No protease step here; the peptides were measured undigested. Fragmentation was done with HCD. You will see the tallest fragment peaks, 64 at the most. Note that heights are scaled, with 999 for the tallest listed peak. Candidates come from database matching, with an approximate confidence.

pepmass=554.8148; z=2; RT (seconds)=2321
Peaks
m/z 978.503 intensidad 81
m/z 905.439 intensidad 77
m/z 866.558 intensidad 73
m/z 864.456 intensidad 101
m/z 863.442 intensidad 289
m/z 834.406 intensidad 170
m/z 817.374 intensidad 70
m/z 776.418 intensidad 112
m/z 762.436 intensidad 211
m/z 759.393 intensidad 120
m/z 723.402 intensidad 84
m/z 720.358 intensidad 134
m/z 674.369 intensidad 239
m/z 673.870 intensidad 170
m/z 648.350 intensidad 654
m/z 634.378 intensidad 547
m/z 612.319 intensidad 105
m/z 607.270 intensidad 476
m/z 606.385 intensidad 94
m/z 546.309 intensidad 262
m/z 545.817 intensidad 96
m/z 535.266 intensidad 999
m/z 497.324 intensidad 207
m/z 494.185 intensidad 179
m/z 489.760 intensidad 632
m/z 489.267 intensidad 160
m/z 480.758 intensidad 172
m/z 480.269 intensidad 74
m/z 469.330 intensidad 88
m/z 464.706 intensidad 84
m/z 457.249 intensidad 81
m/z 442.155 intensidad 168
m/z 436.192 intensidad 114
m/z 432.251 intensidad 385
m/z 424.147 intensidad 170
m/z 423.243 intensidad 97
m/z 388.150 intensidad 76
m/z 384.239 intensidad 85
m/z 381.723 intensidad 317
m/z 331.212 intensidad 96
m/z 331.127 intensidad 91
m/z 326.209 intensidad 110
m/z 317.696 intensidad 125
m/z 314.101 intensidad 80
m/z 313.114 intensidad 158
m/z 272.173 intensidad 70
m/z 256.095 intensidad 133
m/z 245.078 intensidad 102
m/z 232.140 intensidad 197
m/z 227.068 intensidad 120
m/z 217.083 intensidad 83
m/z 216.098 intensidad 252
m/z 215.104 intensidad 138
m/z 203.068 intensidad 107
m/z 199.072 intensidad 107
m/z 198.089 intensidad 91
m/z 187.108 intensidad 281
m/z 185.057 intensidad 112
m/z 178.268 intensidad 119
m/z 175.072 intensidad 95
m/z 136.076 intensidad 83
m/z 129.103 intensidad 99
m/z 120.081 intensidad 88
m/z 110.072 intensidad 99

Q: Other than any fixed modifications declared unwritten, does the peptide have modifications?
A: No, none to report.

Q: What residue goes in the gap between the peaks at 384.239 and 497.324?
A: The observed gap, 113.085, agrees with the residue mass of leucine or isoleucine (L/I), 113.084.

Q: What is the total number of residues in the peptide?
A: It contains 9 residues.

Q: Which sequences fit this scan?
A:
#1 NRLIHQTNL [99%]

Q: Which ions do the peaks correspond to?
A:
110.072	immonium H
317.696	b5^2+
381.723	b6^2+
384.239	b3
423.243	b7-H2O^2+
432.251	b7^2+
457.249	y4-H2O
469.330	a4
480.269	b8-H2O^2+
480.758	b8-NH3^2+
489.267	b8^2+
497.324	b4
545.817	precursor-H2O^2+
546.309	precursor-NH3^2+
612.319	y5
634.378	b5
762.436	b6

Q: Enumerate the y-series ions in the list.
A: y5.

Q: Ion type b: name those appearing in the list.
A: b3, b4, b5, b6, b7 and b8.

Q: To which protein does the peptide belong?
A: Programmed cell death protein 10 (PDCD10, Q9BUL8), residues 195 to 203.